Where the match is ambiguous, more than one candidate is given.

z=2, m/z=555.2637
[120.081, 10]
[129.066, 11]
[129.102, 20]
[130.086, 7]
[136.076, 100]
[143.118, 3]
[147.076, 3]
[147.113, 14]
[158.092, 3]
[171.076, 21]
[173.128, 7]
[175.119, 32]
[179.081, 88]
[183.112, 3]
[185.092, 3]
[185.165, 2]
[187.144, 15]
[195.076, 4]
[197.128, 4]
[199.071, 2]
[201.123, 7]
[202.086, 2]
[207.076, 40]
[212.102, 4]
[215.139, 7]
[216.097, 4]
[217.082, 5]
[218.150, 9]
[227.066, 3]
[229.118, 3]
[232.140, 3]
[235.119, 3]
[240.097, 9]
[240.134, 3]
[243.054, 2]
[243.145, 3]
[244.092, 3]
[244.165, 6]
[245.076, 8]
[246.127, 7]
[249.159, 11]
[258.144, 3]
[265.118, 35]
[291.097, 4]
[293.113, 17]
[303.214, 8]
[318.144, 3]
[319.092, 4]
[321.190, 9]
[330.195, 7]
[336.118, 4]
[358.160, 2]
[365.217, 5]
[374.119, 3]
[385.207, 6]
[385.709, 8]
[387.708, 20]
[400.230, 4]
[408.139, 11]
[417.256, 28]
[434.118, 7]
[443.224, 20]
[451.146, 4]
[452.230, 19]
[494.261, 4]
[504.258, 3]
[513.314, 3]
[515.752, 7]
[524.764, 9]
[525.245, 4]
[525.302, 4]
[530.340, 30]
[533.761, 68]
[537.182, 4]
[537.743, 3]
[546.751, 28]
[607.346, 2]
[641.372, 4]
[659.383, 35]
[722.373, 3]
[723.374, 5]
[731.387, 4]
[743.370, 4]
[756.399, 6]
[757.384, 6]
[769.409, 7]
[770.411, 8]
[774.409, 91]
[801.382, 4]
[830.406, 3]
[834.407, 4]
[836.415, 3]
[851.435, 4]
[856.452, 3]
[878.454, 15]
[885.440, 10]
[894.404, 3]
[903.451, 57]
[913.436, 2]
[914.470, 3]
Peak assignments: 136.076 -> imm. Y, 158.092 -> y1-NH3, 175.119 -> y1, 179.081 -> a1, 207.076 -> b1, 217.082 -> internal ED-CO, 227.066 -> internal ED-H2O, 243.145 -> internal NK, 245.076 -> internal ED, 303.214 -> y2, 321.190 -> y5-H2O(2+), 330.195 -> y5(2+), 336.118 -> b2, 358.160 -> internal DEI, 374.119 -> internal EDE, 387.708 -> y6(2+), 400.230 -> y3-NH3, 417.256 -> y3, 443.224 -> y7-H2O(2+), 451.146 -> b3, 452.230 -> y7(2+), 513.314 -> y4-NH3, 530.340 -> y4, 546.751 -> precursor-NH3(2+), 641.372 -> y5-H2O, 659.383 -> y5, 756.399 -> y6-H2O, 757.384 -> y6-NH3, 774.409 -> y6, 885.440 -> y7-H2O, 903.451 -> y7
Rank 1: (+43.01)-YEDEINKR - 0.75

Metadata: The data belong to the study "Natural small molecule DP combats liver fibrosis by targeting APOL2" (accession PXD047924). Biological source: Homo sapiens. Conditions of this sample: strain: LX-2; material: hepatic stellate cell lysate (in vitro labeling); comparison: 10 µM DP-PT probe versus 10 µM DP-PT probe plus 50 µM DP. The digestion used trypsin. Data were collected with HCD fragmentation on Q Exactive.